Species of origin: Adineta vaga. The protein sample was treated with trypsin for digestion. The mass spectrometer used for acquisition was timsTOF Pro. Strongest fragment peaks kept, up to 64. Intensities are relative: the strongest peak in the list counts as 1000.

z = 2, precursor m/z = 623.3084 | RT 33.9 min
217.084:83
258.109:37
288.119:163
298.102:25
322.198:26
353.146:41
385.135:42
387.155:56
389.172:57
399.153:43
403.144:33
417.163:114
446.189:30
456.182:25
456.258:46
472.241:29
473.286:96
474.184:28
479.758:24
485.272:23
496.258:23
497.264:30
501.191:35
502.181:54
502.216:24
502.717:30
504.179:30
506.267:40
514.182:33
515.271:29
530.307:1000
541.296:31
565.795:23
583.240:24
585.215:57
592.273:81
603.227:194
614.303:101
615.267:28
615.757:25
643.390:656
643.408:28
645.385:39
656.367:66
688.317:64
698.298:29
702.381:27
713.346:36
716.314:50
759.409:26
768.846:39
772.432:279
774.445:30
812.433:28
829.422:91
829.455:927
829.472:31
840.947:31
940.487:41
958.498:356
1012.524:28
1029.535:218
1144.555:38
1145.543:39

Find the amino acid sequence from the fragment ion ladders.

The precursor m/z of 623.3084 at charge 2+ translates to a neutral mass of 1244.602 Da.

y ions, from the C-terminus, starting at water plus a proton (19.018):
y? 473.286: +454.268 = a gap of unknown composition
y? 530.307: +57.021 = G
y? 643.390: +113.083 = L/I
y? 772.432: +129.042 = E
y? 829.455: +57.023 = G
y? 958.498: +129.043 = E
y? 1029.535: +71.037 = A
y? 1144.555: +115.020 = D
From: last y ion; to: whole peptide (MH+); difference: 101.05 = T

b series, read from the N-terminus, beginning at a proton (1.007):
b2 217.084: +216.077 = maybe D + T, or E + S; order not shown
b3 288.119: +71.035 = A
b4 417.163: +129.044 = E
b5 474.184: +57.021 = G
b6 603.227: +129.043 = E
b7 716.314: +113.087 = L/I

Partial sequence: TDAEGELG[gap 454.268]. Read L as L or I.

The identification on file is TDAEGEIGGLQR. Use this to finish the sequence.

454.268: GLQR, 454.265 by calculation
Whole peptide: calculated 1244.600 Da, measured 1244.602.

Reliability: 0.99
Explained peaks: b2 217.084; AEG internal 258.109; b3 288.119; y6^2+ 322.198; AEGE internal 387.155; b4-H2O 399.153; b4 417.163; a5 446.189; y4-NH3 456.258; y4 473.286; b5 474.184; y10-H2O^2+ 506.267; y10^2+ 515.271; y5 530.307; b6-H2O 585.215; b6 603.227; parent-H2O^2+ 614.303; y6 643.390; a7 688.317; b7-H2O 698.298; b7 716.314; y7 772.432; y8-NH3 812.433; y8 829.455; y9-H2O 940.487; y9 958.498; y10 1029.535; y11 1144.555